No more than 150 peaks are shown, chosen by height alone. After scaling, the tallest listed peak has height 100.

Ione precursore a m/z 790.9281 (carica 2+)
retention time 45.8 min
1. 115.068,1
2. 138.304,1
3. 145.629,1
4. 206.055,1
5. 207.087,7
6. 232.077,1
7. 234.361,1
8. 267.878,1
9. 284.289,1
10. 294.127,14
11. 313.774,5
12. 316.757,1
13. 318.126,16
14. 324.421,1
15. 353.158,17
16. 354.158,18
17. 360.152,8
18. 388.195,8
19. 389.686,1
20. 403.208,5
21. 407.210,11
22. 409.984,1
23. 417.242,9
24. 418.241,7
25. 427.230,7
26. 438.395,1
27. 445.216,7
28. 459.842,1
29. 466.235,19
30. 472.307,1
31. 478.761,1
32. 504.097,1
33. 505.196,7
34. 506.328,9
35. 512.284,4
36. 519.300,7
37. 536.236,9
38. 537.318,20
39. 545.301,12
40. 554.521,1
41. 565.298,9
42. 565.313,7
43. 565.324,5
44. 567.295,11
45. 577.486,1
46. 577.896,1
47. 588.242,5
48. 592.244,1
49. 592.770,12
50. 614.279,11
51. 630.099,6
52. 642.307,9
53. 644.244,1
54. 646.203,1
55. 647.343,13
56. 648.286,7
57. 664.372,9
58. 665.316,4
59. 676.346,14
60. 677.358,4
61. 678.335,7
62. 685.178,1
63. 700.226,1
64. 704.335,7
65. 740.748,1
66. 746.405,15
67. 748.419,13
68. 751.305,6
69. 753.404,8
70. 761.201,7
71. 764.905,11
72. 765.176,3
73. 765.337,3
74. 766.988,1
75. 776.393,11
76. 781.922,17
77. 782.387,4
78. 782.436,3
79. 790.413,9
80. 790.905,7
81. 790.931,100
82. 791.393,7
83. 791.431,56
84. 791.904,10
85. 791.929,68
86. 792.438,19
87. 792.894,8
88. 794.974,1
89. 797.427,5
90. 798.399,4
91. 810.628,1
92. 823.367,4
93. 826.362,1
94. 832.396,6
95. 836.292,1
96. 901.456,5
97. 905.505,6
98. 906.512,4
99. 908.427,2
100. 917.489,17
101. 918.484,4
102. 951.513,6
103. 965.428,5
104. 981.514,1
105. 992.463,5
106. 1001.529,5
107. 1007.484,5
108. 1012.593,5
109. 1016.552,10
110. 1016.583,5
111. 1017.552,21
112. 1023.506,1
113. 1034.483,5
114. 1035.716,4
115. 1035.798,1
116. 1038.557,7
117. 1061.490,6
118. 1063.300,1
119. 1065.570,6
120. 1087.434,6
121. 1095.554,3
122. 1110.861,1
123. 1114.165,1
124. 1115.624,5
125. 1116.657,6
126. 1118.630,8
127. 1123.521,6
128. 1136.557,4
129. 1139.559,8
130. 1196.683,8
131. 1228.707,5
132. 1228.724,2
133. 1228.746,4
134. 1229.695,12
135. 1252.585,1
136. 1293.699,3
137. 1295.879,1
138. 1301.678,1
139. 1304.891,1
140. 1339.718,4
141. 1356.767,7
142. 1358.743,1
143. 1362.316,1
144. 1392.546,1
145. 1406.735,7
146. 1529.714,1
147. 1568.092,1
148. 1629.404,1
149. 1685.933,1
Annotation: y4+ (417.242), y5+ (545.301), y6+ (676.346), y8+ (917.489), y9+ (1016.552), y10+ (1115.624), y11+ (1228.707), y12+ (1356.767), b3+ (353.158), b4+ (466.235), b5+ (565.313), b6+ (664.372), b8+ (905.505), y12-NH3+ (1339.718), b2-H2O+ (207.087), b6-NH3+ (647.343), a5+ (537.318), parent-H2O++ (781.922), parent++ (790.931), parent++ iso1 (791.431), parent++ iso2 (791.929), b8+ iso1 (906.512)
Candidates, best first:
#1 SHQLVVQLMQQAAK: 99%
Molecular formula: C68H117N21O20S
Matched intensity: 41%
Bond coverage: 8 of 13
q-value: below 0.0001
From protein: Membrane-associated guanylate kinase, WW and PDZ domain-containing protein 1 (MAGI1, Q96QZ7)
Residues: 900-913
Taxon: Homo sapiens
Measured neutral mass: 1579.842 Da
Order not fixed by the main ion series: S1-H2, Q7-L8, Q11-K14

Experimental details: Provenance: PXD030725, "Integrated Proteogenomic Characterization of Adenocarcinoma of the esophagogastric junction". The sample comes from Homo sapiens. Sample details: material: esophagogastric junction tissue. The peptides result from digestion with trypsin. Run on autoflex.